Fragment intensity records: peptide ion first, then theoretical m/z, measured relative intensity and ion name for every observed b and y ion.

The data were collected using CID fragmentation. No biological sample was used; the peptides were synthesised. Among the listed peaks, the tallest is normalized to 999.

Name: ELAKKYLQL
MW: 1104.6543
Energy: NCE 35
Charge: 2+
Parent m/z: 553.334
m/z | int | label
243.134 | 531 | b2
260.160 | 224 | y2
314.171 | 68 | b3
373.245 | 104 | y3
396.753 | 94 | y6²⁺
423.758 | 124 | b7²⁺
432.271 | 754 | y7²⁺
442.266 | 36 | b4
487.787 | 999 | b8²⁺
488.813 | 937 | y8²⁺
536.308 | 360 | y4
570.361 | 60 | b5
664.403 | 632 | y5
733.424 | 297 | b6
792.498 | 405 | y6
846.508 | 560 | b7
863.535 | 677 | y7
974.567 | 47 | b8
976.619 | 6 | y8
END

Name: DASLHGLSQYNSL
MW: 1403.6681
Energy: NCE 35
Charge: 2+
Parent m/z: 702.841
m/z | int | label
219.134 | 25 | y2
274.103 | 10 | b3
333.177 | 39 | y3
347.680 | 2 | b7²⁺
387.187 | 10 | b4
391.196 | 2 | b8²⁺
455.225 | 9 | b9²⁺
496.240 | 127 | y4
509.751 | 8 | y9²⁺
524.246 | 20 | b5
536.757 | 35 | b10²⁺
566.293 | 28 | y10²⁺
581.268 | 23 | b6
593.778 | 148 | b11²⁺
609.809 | 141 | y11²⁺
624.299 | 66 | y5
637.294 | 632 | b12²⁺
694.352 | 999 | b7
711.331 | 43 | y6
781.384 | 78 | b8
824.415 | 12 | y7
881.436 | 20 | y8
909.442 | 316 | b9
1018.495 | 32 | y9
1072.506 | 235 | b10
1131.579 | 18 | y10
1186.549 | 164 | b11
1218.611 | 11 | y11
1273.581 | 5 | b12
1289.648 | 2 | y12
END

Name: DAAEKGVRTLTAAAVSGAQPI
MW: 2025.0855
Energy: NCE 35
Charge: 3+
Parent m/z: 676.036
m/z | int | label
229.155 | 99 | y2
258.108 | 1 | b3
258.127 | 1 | b5²⁺
336.172 | 1 | b7²⁺
357.213 | 6 | y3
387.151 | 1 | b4
414.222 | 1 | b8²⁺
428.250 | 2 | y4
485.272 | 2 | y5
515.246 | 1 | b5
521.288 | 2 | b10²⁺
571.812 | 2 | b11²⁺
572.267 | 23 | b6
572.304 | 23 | y6
607.330 | 6 | b12²⁺
642.849 | 12 | b13²⁺
727.902 | 65 | b15²⁺
727.920 | 65 | y15²⁺
742.409 | 5 | y8
756.431 | 1 | y16²⁺
771.418 | 22 | b16²⁺
799.928 | 15 | b17²⁺
813.446 | 5 | y9
820.478 | 1 | y17²⁺
827.437 | 2 | b8
835.447 | 40 | b18²⁺
884.484 | 3 | y10
899.476 | 999 | b19²⁺
920.518 | 1 | y19²⁺
928.485 | 1 | b9
956.037 | 1 | y20²⁺
985.531 | 2 | y11
1041.569 | 1 | b10
1142.616 | 1 | b11
1199.663 | 1 | y13
1213.654 | 1 | b12
1284.691 | 1 | b13
1355.728 | 1 | b14
1355.764 | 1 | y14
1454.796 | 1 | b15
1454.833 | 1 | y15
END

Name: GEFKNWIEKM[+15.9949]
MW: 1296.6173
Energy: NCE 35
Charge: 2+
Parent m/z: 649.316
m/z | int | label
187.071 | 12 | b2
294.148 | 180 | y2
334.140 | 28 | b3
418.702 | 1 | y6²⁺
423.191 | 143 | y3
438.224 | 1 | b7²⁺
462.235 | 40 | b4
482.750 | 78 | y7²⁺
502.745 | 3 | b8²⁺
536.275 | 149 | y4
556.284 | 999 | y8²⁺
566.793 | 36 | b9²⁺
576.278 | 91 | b5
620.805 | 42 | y9²⁺
722.354 | 136 | y5
762.357 | 126 | b6
836.397 | 311 | y6
875.441 | 250 | b7
964.492 | 60 | y7
1004.484 | 348 | b8
1111.560 | 39 | y8
1132.579 | 183 | b9
END

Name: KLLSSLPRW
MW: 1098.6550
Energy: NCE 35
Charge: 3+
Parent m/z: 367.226
m/z | int | label
181.103 | 1 | y2²⁺
205.097 | 11 | y1
229.629 | 203 | y3²⁺
242.186 | 3 | b2
265.171 | 9 | b5²⁺
286.171 | 11 | y4²⁺
321.713 | 320 | b6²⁺
329.687 | 4 | y5²⁺
355.270 | 275 | b3
361.198 | 50 | y2
370.239 | 1 | b7²⁺
373.203 | 1 | y6²⁺
429.745 | 1 | y7²⁺
442.302 | 9 | b4
448.290 | 18 | b8²⁺
458.251 | 999 | y3
486.287 | 15 | y8²⁺
529.334 | 250 | b5
571.335 | 9 | y4
642.419 | 113 | b6
658.367 | 1 | y5
745.399 | 1 | y6
END

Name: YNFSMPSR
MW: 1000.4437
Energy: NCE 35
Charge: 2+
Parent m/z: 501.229
m/z | int | label
175.119 | 8 | y1
262.151 | 25 | y2
278.114 | 585 | b2
289.142 | 1 | y5²⁺
359.204 | 599 | y3
362.676 | 38 | y6²⁺
419.697 | 14 | y7²⁺
425.182 | 330 | b3
490.244 | 297 | y4
512.214 | 51 | b4
577.276 | 618 | y5
643.254 | 184 | b5
724.345 | 999 | y6
740.307 | 7 | b6
827.339 | 6 | b7
838.388 | 50 | y7
END

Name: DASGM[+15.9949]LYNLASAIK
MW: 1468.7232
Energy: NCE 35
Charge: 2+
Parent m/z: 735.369
m/z | int | label
260.197 | 83 | y2
274.103 | 40 | b3
331.125 | 124 | b4
331.234 | 124 | y3
418.266 | 652 | y4
440.250 | 10 | y8²⁺
478.160 | 146 | b5
489.303 | 324 | y5
570.310 | 85 | y10²⁺
591.244 | 338 | b6
598.821 | 106 | y11²⁺
602.387 | 256 | y6
642.337 | 614 | y12²⁺
677.855 | 110 | y13²⁺
716.430 | 708 | y7
754.308 | 168 | b7
868.351 | 87 | b8
879.493 | 999 | y8
981.435 | 192 | b9
992.578 | 587 | y9
1052.472 | 402 | b10
1139.504 | 228 | b11
1139.613 | 228 | y10
1196.634 | 173 | y11
1210.541 | 89 | b12
1283.666 | 32 | y12
1323.625 | 592 | b13
END

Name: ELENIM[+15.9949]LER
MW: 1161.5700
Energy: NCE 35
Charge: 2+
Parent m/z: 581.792
m/z | int | label
175.119 | 60 | y1
243.134 | 26 | b2
282.644 | 1 | y4²⁺
304.162 | 153 | y2
339.186 | 7 | y5²⁺
372.177 | 20 | b3
396.208 | 24 | y6²⁺
417.246 | 290 | y3
460.729 | 90 | y7²⁺
486.219 | 19 | b4
517.271 | 16 | y8²⁺
564.281 | 999 | y4
599.304 | 39 | b5
677.365 | 139 | y5
746.339 | 32 | b6
791.408 | 187 | y6
859.423 | 24 | b7
920.451 | 128 | y7
988.466 | 37 | b8
1033.535 | 2 | y8
END

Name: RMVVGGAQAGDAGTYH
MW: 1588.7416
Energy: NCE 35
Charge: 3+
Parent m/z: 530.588
m/z | int | label
156.077 | 15 | y1
272.157 | 4 | b5²⁺
274.627 | 6 | y5²⁺
288.149 | 3 | b2
300.668 | 21 | b6²⁺
319.140 | 25 | y2
332.140 | 5 | y6²⁺
336.187 | 221 | b7²⁺
387.217 | 70 | b3
396.170 | 149 | y8²⁺
400.216 | 368 | b8²⁺
420.188 | 88 | y3
435.734 | 999 | b9²⁺
460.199 | 170 | y9²⁺
464.245 | 298 | b10²⁺
477.209 | 377 | y4
486.286 | 82 | b4
495.717 | 22 | y10²⁺
521.759 | 119 | b11²⁺
524.228 | 32 | y11²⁺
543.307 | 75 | b5
548.246 | 190 | y5
552.739 | 22 | y12²⁺
557.277 | 368 | b12²⁺
585.788 | 183 | b13²⁺
600.329 | 115 | b6
602.273 | 17 | y13²⁺
636.312 | 43 | b14²⁺
651.807 | 2 | y14²⁺
663.273 | 165 | y6
671.366 | 127 | b7
717.328 | 94 | y15²⁺
717.843 | 134 | b15²⁺
720.295 | 773 | y7
791.332 | 282 | y8
799.424 | 155 | b8
870.461 | 16 | b9
919.390 | 20 | y9
927.483 | 5 | b10
1042.510 | 2 | b11
1104.470 | 1 | y12
1170.568 | 1 | b13
END